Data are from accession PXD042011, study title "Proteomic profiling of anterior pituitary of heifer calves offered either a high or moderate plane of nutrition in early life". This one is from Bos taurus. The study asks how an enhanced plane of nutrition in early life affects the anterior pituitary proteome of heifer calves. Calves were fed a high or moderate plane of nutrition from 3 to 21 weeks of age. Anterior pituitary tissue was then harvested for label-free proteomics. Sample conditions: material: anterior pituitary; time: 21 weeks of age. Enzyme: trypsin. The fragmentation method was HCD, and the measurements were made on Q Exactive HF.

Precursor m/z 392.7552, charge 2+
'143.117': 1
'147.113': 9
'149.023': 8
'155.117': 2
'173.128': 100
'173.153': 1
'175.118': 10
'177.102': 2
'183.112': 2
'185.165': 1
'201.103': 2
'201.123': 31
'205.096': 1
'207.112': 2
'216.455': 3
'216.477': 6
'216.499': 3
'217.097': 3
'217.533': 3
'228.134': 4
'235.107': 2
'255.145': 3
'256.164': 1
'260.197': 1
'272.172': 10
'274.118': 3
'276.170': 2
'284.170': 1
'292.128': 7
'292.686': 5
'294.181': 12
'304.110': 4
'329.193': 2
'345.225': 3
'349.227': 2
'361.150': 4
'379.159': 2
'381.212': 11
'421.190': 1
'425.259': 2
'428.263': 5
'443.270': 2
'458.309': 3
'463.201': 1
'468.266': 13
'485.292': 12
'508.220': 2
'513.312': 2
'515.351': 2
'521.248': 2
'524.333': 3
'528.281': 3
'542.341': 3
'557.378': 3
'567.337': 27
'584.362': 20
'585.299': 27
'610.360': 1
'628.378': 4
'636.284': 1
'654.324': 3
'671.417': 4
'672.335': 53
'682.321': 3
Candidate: INVIGLR 0.90
Monoisotopic mass: 783.4967 Da | Intensity explained: 6% | Backbone bonds with an ion: 5 of 6 | Protein match: Extracellular matrix protein 2 (ECM2, Q3MHH9) | Organism: Bos taurus | Stretches of unproven order: G5-L6
Interpreted peaks:
- y1, 175.118
- b2, 228.134
- y6, 671.417
- y3, 345.225
- y5, 557.378
- y4, 458.309
Probably mixed in: LSGFSFK, 2+, precursor 393.21. Ions: y1 147.113, b2 201.123, y2 294.181, y3 381.212, y4 528.281, y5 585.299, y6 672.335